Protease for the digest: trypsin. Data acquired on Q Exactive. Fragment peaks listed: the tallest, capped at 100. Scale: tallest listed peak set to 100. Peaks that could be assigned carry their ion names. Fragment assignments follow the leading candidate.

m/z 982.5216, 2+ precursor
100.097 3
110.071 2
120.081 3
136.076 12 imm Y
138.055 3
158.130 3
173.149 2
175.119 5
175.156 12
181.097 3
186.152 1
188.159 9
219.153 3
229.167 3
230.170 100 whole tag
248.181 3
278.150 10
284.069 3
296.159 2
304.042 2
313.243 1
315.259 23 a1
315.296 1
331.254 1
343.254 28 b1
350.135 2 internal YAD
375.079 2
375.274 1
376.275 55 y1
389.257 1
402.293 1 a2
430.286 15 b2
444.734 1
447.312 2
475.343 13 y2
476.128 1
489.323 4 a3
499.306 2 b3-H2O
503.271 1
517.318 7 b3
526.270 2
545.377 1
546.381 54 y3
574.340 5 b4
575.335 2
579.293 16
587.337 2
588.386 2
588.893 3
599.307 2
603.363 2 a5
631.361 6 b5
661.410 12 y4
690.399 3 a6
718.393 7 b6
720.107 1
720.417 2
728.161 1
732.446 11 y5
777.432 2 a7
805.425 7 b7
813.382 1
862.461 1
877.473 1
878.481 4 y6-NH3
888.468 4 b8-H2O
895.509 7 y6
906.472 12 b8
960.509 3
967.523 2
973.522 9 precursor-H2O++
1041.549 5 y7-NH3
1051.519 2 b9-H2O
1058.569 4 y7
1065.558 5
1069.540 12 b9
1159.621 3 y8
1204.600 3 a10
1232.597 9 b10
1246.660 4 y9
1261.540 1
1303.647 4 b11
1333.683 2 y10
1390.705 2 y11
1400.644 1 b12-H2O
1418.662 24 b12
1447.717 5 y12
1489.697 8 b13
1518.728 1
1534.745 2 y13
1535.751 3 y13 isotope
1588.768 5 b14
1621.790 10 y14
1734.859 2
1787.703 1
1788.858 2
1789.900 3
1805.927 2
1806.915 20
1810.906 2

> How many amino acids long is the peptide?
Peptide length = 15 residues.

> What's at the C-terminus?
K (lysine).

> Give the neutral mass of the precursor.
Result 1963.029 Da; calc: (m/z − 1.00728) × 2.

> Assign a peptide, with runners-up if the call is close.
(tmt)-ISSGGSSTYYADAVK(tmt) (0.99)

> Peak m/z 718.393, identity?
m/z 718.393 is due to b6, that is, the first 6 residues (ISSGGS), charge 1+.

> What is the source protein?
Ig-like domain-containing protein (A0A8C0RAP5), residues 70 to 84; the same sequence is also encoded elsewhere (other genes: 7).

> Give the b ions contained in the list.
b1, b2, b3, b4, b5, b6, b7, b8, b9, b10, b11, b12, b13 and b14.